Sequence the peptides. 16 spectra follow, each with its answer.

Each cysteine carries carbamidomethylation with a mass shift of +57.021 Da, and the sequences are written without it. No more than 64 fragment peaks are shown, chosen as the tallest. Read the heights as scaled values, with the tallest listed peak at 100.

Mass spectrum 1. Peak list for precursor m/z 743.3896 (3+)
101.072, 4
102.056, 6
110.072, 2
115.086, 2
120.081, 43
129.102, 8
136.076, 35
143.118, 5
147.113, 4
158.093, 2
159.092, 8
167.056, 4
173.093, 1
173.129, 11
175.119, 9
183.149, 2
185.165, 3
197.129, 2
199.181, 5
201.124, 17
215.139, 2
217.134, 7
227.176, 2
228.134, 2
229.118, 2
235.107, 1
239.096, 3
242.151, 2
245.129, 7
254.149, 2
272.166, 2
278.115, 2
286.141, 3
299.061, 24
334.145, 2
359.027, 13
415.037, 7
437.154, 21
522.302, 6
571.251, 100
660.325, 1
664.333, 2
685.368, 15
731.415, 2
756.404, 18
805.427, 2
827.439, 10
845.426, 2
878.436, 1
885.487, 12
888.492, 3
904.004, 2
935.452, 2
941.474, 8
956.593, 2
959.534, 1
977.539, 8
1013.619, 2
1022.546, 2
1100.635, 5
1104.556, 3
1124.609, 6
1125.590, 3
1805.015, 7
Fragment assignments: {"Imm-F": 120.08, "Imm-Y": 136.08, "y6": 756.40, "y5": 685.37, "y7": 827.44, "y1": 175.12, "y8": 941.47, "b9": 977.54, "y4": 522.30, "b10": 1124.61, "a2": 199.18, "y9": 1104.56, "b8-H2O": 888.49, "b2": 227.18, "b15-NH3++": 845.43, "Imm-H": 110.07, "y1-NH3": 158.09, "y15-H2O++": 878.44, "b9-H2O": 959.53}
First choice: ILIDHNISAFYNAAYSIFR [99%]
Molecular formula: C105H154N26O28
Measured neutral mass: 2227.147 Da
Order not shown by the fragments: I3-A9, S16-F18

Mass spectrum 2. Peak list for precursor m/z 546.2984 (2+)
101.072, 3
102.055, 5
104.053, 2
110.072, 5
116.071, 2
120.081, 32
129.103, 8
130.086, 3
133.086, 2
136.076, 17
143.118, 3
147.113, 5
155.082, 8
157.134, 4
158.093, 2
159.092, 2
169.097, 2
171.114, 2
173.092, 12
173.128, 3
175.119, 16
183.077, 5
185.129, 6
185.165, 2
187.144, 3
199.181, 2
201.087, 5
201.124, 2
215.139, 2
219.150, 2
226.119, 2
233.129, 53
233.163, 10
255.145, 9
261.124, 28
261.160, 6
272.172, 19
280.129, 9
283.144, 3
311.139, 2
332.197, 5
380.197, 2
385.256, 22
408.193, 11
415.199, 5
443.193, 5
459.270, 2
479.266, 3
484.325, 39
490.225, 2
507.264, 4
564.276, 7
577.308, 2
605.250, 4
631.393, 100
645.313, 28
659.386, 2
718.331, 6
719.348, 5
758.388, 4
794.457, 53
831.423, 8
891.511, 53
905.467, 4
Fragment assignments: {"y5": 631.39, "y6": 794.46, "y7": 891.51, "internal-PY-CO": 233.13, "y4": 484.33, "Imm-F": 120.08, "internal-PY": 261.12, "y3": 385.26, "y2": 272.17, "Imm-Y": 136.08, "y1": 175.12, "a2": 173.09, "internal-PYF": 408.19, "y2-NH3": 255.15, "b3-H2O": 280.13, "b4-H2O": 443.19, "b2-H2O": 183.08, "b2": 201.09, "a1": 102.06, "internal-PYFV": 507.26, "internal-YF-CO": 283.14, "internal-YF": 311.14, "internal-AP": 169.10, "y1-NH3": 158.09}
First choice: EAPYFVIPR [99%]
Molecular formula: C53H78N12O13
Measured neutral mass: 1090.582 Da
Order not shown by the fragments: E1-A2

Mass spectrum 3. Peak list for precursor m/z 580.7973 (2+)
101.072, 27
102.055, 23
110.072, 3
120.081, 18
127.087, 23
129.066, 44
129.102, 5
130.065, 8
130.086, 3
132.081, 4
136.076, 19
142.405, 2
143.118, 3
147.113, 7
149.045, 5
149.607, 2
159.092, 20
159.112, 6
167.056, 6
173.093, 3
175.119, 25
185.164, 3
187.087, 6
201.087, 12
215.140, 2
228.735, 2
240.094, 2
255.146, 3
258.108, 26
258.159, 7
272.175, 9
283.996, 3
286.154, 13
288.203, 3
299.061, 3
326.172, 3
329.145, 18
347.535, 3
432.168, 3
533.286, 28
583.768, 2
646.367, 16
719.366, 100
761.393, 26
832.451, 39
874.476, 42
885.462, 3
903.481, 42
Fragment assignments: {"y5": 719.37, "b2": 129.07, "y7": 903.48, "y6": 832.45, "y4": 533.29, "a2": 101.07, "b3": 258.11, "y1": 175.12, "Imm-E": 102.06, "Imm-W": 159.09, "b4": 329.15, "internal-AE": 201.09, "y2": 288.20, "internal-AE-CO": 173.09, "internal-WNM": 432.17}
First choice: GAEALWNMLR [99%]
Molecular formula: C51H81N15O14S
Measured neutral mass: 1159.580 Da
Order not shown by the fragments: G1-A2, N7-M8

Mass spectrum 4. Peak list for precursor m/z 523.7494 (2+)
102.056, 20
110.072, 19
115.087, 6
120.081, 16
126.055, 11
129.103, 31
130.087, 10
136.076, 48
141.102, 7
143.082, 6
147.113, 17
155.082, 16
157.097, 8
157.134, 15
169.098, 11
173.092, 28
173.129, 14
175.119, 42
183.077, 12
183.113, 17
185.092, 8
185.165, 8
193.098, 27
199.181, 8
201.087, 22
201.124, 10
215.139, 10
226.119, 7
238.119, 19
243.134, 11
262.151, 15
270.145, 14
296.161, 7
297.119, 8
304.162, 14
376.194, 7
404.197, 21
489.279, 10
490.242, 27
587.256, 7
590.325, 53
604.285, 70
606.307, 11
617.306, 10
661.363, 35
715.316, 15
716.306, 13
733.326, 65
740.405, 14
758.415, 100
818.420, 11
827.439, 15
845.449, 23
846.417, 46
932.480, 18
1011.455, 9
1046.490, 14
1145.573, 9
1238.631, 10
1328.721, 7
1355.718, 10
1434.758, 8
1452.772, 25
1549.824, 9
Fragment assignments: {"y4": 604.29, "y5": 733.33, "y6": 846.42, "y1": 175.12, "a2": 173.09, "y3": 490.24, "b2": 201.09, "a1": 102.06, "y5-H2O": 715.32, "y2": 304.16, "prec": 1046.49, "y5-NH3": 716.31, "b2-H2O": 183.08, "b3-H2O": 296.16, "y4-NH3": 587.26}
First choice: EALENWER [99%]
Molecular formula: C45H67N13O16
Measured neutral mass: 1045.484 Da
Order not shown by the fragments: E1-A2

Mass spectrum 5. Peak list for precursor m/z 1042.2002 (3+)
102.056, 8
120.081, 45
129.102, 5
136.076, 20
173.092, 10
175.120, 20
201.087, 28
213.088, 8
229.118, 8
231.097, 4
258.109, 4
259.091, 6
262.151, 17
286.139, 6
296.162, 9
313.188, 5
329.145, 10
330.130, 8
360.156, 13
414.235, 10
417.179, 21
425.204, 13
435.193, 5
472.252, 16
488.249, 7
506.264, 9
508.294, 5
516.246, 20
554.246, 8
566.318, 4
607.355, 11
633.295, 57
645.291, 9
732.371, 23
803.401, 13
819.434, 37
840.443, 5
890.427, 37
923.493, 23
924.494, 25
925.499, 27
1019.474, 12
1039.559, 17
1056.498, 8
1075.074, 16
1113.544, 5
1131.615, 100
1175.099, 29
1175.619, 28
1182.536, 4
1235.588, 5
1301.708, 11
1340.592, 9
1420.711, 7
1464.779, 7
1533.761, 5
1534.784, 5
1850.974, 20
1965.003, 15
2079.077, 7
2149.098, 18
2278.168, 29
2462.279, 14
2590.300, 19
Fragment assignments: {"y10": 1131.62, "Imm-F": 120.08, "y7": 819.43, "y21": 2278.17, "y22++": 1175.10, "internal-AE": 201.09, "y17++": 925.50, "b4-H2O": 417.18, "b5-H2O": 516.25, "Imm-Y": 136.08, "y1": 175.12, "y20": 2149.10, "y19++": 1039.56, "y20++": 1075.07, "y18": 1965.00, "y23": 2462.28, "b3-H2O": 360.16, "y12": 1301.71, "y5": 607.36, "internal-AE-CO": 173.09, "b6-H2O": 645.29, "a1": 102.06, "internal-VE": 229.12, "b2-H2O": 213.09, "y13": 1464.78, "internal-GVE": 286.14, "y15++": 840.44, "b4": 435.19, "internal-PSK": 313.19, "y4": 508.29, "y10++": 566.32, "b2": 231.10}
First choice: ETFGVELAEAIDGLSQYGLPSKPDVVSFR [99%]
Molecular formula: C141H218N34O46
Measured neutral mass: 3123.579 Da
Order not shown by the fragments: E1-T2, F3-G4, V5-E6, G13-L14, S15-Q16, G18-L19, P20-K22, P23-D24, V26-F28

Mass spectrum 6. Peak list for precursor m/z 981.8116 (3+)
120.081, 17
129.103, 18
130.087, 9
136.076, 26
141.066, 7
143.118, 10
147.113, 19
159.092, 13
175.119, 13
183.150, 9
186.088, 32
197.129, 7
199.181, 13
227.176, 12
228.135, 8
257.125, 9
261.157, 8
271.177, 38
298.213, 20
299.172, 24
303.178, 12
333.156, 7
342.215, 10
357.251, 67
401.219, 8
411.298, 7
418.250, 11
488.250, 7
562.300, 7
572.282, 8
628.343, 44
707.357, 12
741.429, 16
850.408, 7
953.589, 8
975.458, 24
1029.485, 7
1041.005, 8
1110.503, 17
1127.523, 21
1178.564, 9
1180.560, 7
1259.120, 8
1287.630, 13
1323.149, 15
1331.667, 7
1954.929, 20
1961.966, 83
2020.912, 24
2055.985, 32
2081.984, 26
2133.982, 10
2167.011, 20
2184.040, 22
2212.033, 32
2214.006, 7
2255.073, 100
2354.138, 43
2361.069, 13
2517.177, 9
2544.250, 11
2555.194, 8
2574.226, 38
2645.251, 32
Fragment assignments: {"y20": 2255.07, "y21": 2354.14, "y23": 2574.23, "a4": 271.18, "y24": 2645.25, "b3": 186.09, "y18": 2055.99, "Imm-Y": 136.08, "b4": 299.17, "y19": 2184.04, "y9": 1127.52, "y19-NH3": 2167.01, "y17": 1954.93, "y9-NH3": 1110.50, "Imm-F": 120.08, "y24++": 1323.15, "y23++": 1287.63, "y1": 175.12, "y5": 707.36, "b7-H2O": 572.28, "internal-NI": 228.14, "y22++": 1259.12}
First choice: GAGIAGYVAQTGETVNIVDAYADDRFNR [90%]
Molecular formula: C127H195N37O44
Measured neutral mass: 2942.413 Da
Order not shown by the fragments: G1-G3, G12-D19, A20-D23, D24-N27

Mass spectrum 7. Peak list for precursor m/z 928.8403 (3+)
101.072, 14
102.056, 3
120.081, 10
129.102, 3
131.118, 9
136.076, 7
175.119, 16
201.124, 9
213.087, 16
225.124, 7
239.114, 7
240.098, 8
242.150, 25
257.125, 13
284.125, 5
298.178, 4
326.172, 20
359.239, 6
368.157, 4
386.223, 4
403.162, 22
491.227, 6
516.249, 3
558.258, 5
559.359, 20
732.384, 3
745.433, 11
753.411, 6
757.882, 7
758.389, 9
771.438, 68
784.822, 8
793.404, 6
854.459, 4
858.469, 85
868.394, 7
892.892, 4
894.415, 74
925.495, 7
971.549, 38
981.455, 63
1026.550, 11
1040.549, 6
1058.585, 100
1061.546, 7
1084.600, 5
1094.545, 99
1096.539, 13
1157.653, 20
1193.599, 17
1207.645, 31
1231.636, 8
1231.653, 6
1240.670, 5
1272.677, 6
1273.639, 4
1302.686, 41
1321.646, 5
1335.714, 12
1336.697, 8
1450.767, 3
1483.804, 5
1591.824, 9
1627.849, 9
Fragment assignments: {"y10": 1058.59, "y8": 858.47, "y7": 771.44, "b11": 1302.69, "b2": 242.15, "y5": 559.36, "internal-PDL": 326.17, "y11": 1157.65, "y1": 175.12, "internal-PD": 213.09, "Imm-Q": 101.07, "b6": 745.43, "Imm-F": 120.08, "b14": 1627.85, "b13++ iso1": 758.39, "internal-SL": 201.12, "b13++": 757.88, "b2-NH3": 225.12, "y3": 359.24, "b10": 1231.65, "internal-APD": 284.13, "internal-PEIM(+15.99)A": 558.26, "internal-LSP": 298.18, "y7++": 386.22, "Imm-E": 102.06, "b13-CH4SO": 1450.77}
First choice: LQSFLRPEIM(+15.99)APDLVSLSPDTVAIR [99%]
Molecular formula: C124H206N32O38S
Measured neutral mass: 2783.499 Da
Order not shown by the fragments: L1-Q2, S3-R6, P7-M10, P12-D13, S16-L17, P19-D20, T21-V22, A23-I24

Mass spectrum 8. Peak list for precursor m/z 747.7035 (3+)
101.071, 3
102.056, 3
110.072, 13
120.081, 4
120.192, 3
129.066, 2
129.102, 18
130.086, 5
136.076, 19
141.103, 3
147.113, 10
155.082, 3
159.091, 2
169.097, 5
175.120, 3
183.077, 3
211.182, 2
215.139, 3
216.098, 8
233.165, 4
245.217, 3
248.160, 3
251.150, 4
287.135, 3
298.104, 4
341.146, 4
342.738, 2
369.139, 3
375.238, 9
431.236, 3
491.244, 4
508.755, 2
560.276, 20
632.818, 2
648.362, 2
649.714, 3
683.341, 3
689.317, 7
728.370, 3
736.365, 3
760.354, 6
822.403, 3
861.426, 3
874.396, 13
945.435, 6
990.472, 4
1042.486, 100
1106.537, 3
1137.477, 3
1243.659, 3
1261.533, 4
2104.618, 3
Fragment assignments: {"y9": 1042.49, "y4": 560.28, "y7": 874.40, "y5": 689.32, "y8": 945.44, "y6": 760.35, "internal-AP": 169.10, "b9-H2O++": 491.24, "a1": 102.06, "y1": 175.12, "internal-AP-CO": 141.10, "Imm-Q": 101.07, "internal-TL": 215.14, "y3": 431.24}
First choice: EKEAPETLTSLPANAEEQQR [90%]
Molecular formula: C93H153N27O37
Measured neutral mass: 2240.089 Da
Order not shown by the fragments: E1-L11

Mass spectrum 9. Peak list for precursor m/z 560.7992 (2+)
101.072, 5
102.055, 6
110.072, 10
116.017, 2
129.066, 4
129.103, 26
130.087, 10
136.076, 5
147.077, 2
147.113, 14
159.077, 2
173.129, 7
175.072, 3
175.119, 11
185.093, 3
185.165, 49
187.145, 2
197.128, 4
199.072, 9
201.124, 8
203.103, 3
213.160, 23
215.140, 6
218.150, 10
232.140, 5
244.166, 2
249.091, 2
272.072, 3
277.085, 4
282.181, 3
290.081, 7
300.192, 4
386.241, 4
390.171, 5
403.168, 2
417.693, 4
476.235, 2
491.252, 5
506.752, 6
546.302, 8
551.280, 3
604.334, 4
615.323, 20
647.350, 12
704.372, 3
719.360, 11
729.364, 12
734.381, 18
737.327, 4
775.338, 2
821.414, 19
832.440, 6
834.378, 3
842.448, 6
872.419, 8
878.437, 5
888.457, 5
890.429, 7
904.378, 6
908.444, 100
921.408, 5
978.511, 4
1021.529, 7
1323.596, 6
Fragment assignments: {"y9": 908.44, "a2": 185.17, "b2": 213.16, "y8": 821.41, "y7": 734.38, "y6": 647.35, "y1": 175.12, "y5": 546.30, "internal-LS": 201.12, "y9-H2O": 890.43, "y10": 1021.53, "internal-LS-CO": 173.13, "y2": 232.14, "Imm-Q": 101.07, "b3": 300.19, "internal-SS": 175.07, "b3-H2O": 282.18, "internal-SS-CO": 147.08}
First choice: VLSSSTSQVGR [99%]
Molecular formula: C45H81N15O18
Measured neutral mass: 1119.584 Da
Order not shown by the fragments: S7-V9

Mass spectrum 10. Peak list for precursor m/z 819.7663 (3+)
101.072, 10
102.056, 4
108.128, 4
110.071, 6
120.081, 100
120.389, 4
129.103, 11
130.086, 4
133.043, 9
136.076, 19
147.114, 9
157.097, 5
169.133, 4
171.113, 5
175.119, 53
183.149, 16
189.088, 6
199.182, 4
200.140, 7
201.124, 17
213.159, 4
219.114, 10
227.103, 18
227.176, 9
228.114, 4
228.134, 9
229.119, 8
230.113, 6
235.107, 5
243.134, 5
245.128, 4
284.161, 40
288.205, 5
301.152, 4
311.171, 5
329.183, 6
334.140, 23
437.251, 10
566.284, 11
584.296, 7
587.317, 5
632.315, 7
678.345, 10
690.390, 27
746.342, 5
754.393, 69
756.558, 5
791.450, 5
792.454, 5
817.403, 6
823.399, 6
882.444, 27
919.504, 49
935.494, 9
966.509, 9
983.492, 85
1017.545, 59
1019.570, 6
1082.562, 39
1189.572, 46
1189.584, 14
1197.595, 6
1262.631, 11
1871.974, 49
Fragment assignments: {"Imm-F": 120.08, "y8": 983.49, "y6": 754.39, "y1": 175.12, "y8-CH4SO": 919.50, "y9": 1082.56, "y6-CH4SO": 690.39, "y7": 882.44, "b3": 334.14, "Imm-Y": 136.08, "internal-VT": 201.12, "b13": 1262.63, "b2": 219.11, "Imm-Q": 101.07, "y3": 437.25, "internal-LI": 227.18, "y4": 584.30, "internal-VTQ": 329.18, "internal-TQ": 230.11, "internal-VTQ-H2O": 311.17, "internal-FS": 235.11, "internal-GI": 171.11, "internal-GGSV": 301.15, "internal-VL": 213.16, "internal-LI-CO": 199.18}
First choice: FADFSPIAGGSVLIVTQGIM(+15.99)YVR [90%]
Molecular formula: C113H177N27O32S
Measured neutral mass: 2456.277 Da
Order not shown by the fragments: F1-A2, F4-L13, G18-I19, Y21-V22

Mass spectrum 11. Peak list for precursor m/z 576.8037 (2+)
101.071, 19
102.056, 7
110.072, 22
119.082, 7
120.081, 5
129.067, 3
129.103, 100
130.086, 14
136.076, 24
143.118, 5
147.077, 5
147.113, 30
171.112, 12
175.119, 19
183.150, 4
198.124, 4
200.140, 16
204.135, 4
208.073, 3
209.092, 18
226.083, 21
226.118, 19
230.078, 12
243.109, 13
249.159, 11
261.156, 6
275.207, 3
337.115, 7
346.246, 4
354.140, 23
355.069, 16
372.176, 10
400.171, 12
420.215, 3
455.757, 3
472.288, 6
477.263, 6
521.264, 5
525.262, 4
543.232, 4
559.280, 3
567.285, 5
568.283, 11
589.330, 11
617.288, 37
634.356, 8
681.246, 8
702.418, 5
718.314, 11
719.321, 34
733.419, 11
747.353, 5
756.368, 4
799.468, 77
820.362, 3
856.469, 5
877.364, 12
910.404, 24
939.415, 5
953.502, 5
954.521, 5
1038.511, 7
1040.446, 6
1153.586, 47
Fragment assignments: {"y1-H2O": 129.10, "y7": 799.47, "y1": 147.11, "b3": 354.14, "b2": 226.08, "Imm-Q": 101.07, "y1-NH3": 130.09, "y5": 589.33, "b3-NH3": 337.12, "Imm-E": 102.06, "y6": 702.42, "y3": 346.25, "y8-NH3++": 455.76, "y2": 275.21, "b2-H2O": 208.07}
First choice: (-17.03)-QNQPLNEAKK [99%]
Molecular formula: C49H81N15O17
Measured neutral mass: 1151.593 Da
Order not shown by the fragments: Q1-N2, N6-E7

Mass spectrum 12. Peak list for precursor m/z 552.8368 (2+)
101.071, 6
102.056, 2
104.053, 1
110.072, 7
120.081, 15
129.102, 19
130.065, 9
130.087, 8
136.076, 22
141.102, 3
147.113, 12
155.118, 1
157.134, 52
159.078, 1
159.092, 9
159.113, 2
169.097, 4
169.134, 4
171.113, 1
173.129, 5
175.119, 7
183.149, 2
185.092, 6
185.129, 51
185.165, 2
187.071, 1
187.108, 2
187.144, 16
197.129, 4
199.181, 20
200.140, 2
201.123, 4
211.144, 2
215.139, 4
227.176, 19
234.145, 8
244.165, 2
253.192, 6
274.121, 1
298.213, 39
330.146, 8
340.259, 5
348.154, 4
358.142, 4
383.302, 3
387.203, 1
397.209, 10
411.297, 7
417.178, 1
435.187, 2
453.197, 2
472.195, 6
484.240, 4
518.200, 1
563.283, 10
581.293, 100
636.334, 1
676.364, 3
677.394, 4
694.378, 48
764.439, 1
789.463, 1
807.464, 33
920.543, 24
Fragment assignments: {"y5": 581.29, "a2": 157.13, "b2": 185.13, "y6": 694.38, "b3": 298.21, "y7": 807.46, "y8": 920.54, "Imm-Y": 136.08, "internal-LL-CO": 199.18, "y1-H2O": 129.10, "internal-LL": 227.18, "y1": 147.11, "y5-H2O": 563.28, "y3": 397.21, "y1-NH3": 130.09, "y2": 234.15, "internal-PSY-H2O": 330.15, "b4": 411.30, "internal-PS": 185.09, "internal-LLL": 340.26, "y4": 484.24, "internal-PSY": 348.15, "a4": 383.30, "y6-H2O": 676.36, "internal-PSYS": 435.19, "internal-LP": 211.14, "internal-LP-CO": 183.15}
First choice: ALLLLPSYSK [99%]
Molecular formula: C53H89N11O14
Measured neutral mass: 1103.659 Da
Order not shown by the fragments: A1-L2

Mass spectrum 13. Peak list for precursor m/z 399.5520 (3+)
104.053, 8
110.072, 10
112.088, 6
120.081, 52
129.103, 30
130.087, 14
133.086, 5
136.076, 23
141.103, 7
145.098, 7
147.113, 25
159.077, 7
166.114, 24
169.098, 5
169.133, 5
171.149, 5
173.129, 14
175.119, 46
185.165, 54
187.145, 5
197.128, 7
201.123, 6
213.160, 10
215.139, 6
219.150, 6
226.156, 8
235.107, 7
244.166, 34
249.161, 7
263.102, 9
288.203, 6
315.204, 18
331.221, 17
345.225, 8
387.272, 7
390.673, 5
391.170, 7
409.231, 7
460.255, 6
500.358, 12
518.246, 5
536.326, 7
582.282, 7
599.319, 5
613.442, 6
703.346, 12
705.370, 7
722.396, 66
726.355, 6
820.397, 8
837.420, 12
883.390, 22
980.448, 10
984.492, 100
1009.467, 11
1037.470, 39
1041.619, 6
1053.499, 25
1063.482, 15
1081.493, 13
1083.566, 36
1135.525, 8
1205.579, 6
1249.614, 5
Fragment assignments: {"y7": 984.49, "y5": 722.40, "a2": 185.17, "Imm-F": 120.08, "y1": 175.12, "y8": 1083.57, "y2++": 166.11, "Imm-Y": 136.08, "y2": 331.22, "y6": 837.42, "b2": 213.16, "internal-FD": 263.10, "y6-NH3": 820.40, "internal-FD-CO": 235.11, "y5-NH3": 705.37, "Imm-R-NH3": 112.09}
First choice: LVFDYIDRR [99%]
Molecular formula: C55H85N15O15
Measured neutral mass: 1195.634 Da
Order not shown by the fragments: Y5-D7

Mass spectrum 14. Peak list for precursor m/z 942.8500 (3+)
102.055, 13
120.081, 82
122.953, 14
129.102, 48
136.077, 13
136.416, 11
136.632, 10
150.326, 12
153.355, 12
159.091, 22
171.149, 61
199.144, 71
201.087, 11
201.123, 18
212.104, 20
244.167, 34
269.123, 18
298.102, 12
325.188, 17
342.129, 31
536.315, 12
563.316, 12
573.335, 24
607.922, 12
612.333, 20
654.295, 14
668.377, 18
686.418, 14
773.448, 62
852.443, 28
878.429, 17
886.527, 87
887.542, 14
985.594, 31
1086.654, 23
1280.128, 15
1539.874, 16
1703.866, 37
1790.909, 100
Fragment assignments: {"y17": 1790.91, "y9": 886.53, "Imm-F": 120.08, "b2": 199.14, "y8": 773.45, "a2": 171.15, "y1-H2O": 129.10, "y16": 1703.87, "y2": 244.17, "internal-PDE": 342.13, "y10": 985.59, "y16++": 852.44, "y6": 573.34, "y11": 1086.65, "internal-PN": 212.10, "internal-GPN": 269.12, "internal-LS": 201.12, "internal-PNLVML": 668.38, "internal-PNL": 325.19, "y7": 686.42, "Imm-E": 102.06, "b6-NH3": 563.32}
First choice: VVLGPNLVMLSPDEEFTVLSLSGGKPK [90%]
Molecular formula: C128H212N30O39S
Measured neutral mass: 2825.528 Da
Order not shown by the fragments: L3-L10, P12-F16, S22-K25, P26-K27

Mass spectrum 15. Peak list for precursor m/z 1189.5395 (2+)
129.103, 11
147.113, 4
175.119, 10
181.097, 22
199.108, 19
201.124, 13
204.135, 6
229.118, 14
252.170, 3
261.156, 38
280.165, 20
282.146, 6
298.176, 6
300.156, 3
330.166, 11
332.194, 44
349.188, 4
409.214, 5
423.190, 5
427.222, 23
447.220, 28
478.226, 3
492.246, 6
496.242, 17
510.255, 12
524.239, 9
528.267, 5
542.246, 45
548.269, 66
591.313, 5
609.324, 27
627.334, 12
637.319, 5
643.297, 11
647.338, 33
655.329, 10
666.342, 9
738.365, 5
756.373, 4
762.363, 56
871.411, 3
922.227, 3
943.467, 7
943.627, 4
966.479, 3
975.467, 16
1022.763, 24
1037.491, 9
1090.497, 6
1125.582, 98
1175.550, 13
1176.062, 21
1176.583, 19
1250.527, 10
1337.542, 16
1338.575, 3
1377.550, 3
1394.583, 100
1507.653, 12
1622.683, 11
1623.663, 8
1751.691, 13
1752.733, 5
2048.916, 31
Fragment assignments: {"y14": 1394.58, "y6": 548.27, "y8": 762.36, "internal-PTVED": 542.25, "y4": 332.19, "y3": 261.16, "y7": 647.34, "y20": 2048.92, "y5": 447.22, "b6-H2O": 609.32, "b4": 427.22, "internal-TP-H2O": 181.10, "internal-PTV-H2O": 280.17, "internal-TP": 199.11, "y10": 975.47, "y13": 1337.54, "b2": 229.12, "a2": 201.12, "b5-H2O": 510.26, "b6": 627.33, "y15": 1507.65, "b3": 330.17, "y1-H2O": 129.10, "y16": 1622.68, "y12": 1250.53, "internal-PTVEDI": 655.33, "internal-PTV": 298.18, "y2": 204.14, "y11": 1090.50, "internal-TPT-H2O": 282.15, "b5": 528.27, "b4-H2O": 409.21, "b7-H2O": 738.37, "b7": 756.37, "y1": 147.11, "b8": 871.41, "internal-TPT": 300.16, "b9-H2O": 966.48, "y14-NH3": 1377.55}
First choice: LDTPTVEDIGSCDNVDVTDAGGK [99%]
Molecular formula: C96H156N26O42S
Measured neutral mass: 2377.064 Da
Order not shown by the fragments: L1-D2, N14-V15

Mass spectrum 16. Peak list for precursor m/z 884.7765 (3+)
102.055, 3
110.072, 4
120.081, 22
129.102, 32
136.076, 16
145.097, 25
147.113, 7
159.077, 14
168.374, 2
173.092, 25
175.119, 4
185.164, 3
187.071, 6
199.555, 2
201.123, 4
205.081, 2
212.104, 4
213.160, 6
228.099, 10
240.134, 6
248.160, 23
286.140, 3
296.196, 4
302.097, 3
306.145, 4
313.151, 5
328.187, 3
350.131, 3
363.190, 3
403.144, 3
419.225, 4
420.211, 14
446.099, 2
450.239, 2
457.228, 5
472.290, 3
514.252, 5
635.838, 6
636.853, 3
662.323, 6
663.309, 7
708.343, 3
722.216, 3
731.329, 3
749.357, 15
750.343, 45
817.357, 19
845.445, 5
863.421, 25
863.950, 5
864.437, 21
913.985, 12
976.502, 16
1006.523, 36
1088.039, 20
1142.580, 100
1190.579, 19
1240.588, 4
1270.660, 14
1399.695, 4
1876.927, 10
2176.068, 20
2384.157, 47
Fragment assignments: {"y11": 1142.58, "y19++": 1006.52, "b2": 173.09, "a2": 145.10, "Imm-F": 120.08, "y20++": 1088.04, "Imm-Y": 136.08, "y12": 1270.66, "y12++": 635.84, "y16++": 863.95, "y8": 845.45, "internal-EVLD": 457.23, "b4-H2O": 313.15, "internal-TGF": 306.15, "y13": 1399.70, "y1": 175.12, "y4": 472.29, "internal-GEV": 286.14, "internal-YGE": 350.13, "Imm-E": 102.06, "internal-VLD": 328.19}
First choice: TATGFYGEVLDVEKPAEASNTPSLR [90%]
Molecular formula: C116H182N30O41
Measured neutral mass: 2651.308 Da
Order not shown by the fragments: T1-A2, T3-F5, G7-V9, L10-V12, P15-E17, A18-T21, P22-L24

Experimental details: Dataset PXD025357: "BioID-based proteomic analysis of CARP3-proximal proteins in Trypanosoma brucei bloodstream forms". The material is from Trypanosoma brucei. Protease: trypsin. Spectra were acquired on Q Exactive. These are deconvoluted peaks, so an ion of higher charge, the precursor included, can appear at its 1+ m/z.